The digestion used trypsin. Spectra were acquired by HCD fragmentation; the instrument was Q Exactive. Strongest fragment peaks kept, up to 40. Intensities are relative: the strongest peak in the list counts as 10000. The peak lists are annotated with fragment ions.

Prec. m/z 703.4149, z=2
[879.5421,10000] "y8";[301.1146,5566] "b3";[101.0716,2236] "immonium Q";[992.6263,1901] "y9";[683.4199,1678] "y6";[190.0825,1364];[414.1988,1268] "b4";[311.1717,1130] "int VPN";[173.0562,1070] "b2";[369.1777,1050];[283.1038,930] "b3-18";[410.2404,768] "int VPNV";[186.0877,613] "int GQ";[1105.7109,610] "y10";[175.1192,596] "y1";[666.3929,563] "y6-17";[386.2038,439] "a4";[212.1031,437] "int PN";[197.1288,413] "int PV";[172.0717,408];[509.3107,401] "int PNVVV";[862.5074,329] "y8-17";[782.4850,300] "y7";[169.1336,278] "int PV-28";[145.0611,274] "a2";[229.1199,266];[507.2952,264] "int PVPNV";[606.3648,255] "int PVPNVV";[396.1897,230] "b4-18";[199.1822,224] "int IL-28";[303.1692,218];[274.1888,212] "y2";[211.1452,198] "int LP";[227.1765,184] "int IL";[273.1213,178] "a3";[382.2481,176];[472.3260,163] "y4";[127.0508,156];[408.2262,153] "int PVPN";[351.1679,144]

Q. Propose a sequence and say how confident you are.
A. DGQILPVPNVVVR, probability 99%